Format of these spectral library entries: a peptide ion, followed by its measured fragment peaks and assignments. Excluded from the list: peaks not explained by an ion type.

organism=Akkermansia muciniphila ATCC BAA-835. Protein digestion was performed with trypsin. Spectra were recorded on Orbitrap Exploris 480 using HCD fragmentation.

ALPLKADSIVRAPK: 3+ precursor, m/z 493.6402
647.895:9999 [y12^2]
432.266:9643 [y12^3]
157.133:6205 [a2]
542.827:5649 [y10^2]
956.552:2890 [y9]
599.369:2746 [y11^2]
129.102:2519 [y1-H2O]
183.149:2224 [internal-LP-CO]
570.372:1483 [y5]
885.514:1455 [y8]
478.780:1432 [y9^2]
185.128:1311 [b2]
770.488:1216 [y7]
211.144:999 [internal-LP]
1084.649:971 [y10]
534.312:840 [y10-NH3^2]
525.304:700 [internal-PLKAD]
385.748:588 [y7^2]
471.305:568 [y4]
638.893:542 [y12-H2O^2]
339.239:494 [internal-PLK]
244.165:447 [y2]
410.276:440 [internal-PLKA]
533.822:429 [y10-H2O^2]
469.960:424 [y13^3]
242.186:369 [internal-LK]
683.458:299 [y6]
704.434:296 [y13^2]
612.331:258 [internal-PLKADS]
147.113:229 [y1]
315.206:211 [y3]
590.858:211 [y11-NH3^2]
Estimated probability: 0.99